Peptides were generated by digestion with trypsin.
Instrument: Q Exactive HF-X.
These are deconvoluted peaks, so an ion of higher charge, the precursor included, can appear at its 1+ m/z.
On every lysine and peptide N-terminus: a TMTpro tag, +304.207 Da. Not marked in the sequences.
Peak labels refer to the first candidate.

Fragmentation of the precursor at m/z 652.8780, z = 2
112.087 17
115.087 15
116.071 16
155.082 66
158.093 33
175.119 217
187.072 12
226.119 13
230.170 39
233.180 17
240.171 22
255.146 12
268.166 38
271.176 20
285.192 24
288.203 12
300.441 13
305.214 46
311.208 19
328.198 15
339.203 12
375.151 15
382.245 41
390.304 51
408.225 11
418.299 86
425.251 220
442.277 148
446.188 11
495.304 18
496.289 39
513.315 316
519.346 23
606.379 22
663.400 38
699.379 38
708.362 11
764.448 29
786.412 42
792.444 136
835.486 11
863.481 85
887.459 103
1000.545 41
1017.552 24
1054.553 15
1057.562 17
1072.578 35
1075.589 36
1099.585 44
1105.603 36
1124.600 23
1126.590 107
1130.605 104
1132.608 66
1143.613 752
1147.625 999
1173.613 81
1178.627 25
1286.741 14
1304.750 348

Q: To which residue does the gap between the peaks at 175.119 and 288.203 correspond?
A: The spacing comes out at 113.084. That corresponds to leucine or isoleucine (L/I), residue mass 113.084.

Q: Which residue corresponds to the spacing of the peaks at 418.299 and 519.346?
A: The residue matching the gap of 101.047 is threonine (T), residue mass 101.048.

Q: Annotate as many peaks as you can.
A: 175.119 [y1 +R] | 288.203 [y2 +I] | 442.277 [y4 +PG] | 513.315 [y5 +A] | 699.379 [y7 +GE] | 786.412 [y8 +S] | 887.459 [y9 +T] | 418.299 [b1 +L] | 519.346 [b2 +T] | 606.379 [b3 +S] | 663.400 [b4 +G] | 792.444 [b5 +E] | 863.481 [b6 +A] | 1017.552 [b8 +PG] | 158.093 [y1-NH3] | 271.176 [y2-NH3] | 328.198 [y3-NH3] | 425.251 [y4-NH3] | 496.289 [y5-NH3] | 390.304 [a1] | 764.448 [a5] | 835.486 [a6] | 1304.750 [prec] | 226.119 [int APG] | 268.166 [int PGI] | 339.203 [int APGI] | 375.151 [int TSGE] | 112.087 [immonium R-NH3] | 305.214 [intact tag]

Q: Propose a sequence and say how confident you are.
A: LTSGEAPGIR, 0.99

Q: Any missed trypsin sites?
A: No missed sites.

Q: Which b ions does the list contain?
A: b1, b2, b3, b4, b5, b6 and b8.

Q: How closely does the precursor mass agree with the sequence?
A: The theoretical m/z is 652.8783, which gives an error of -0.5 ppm.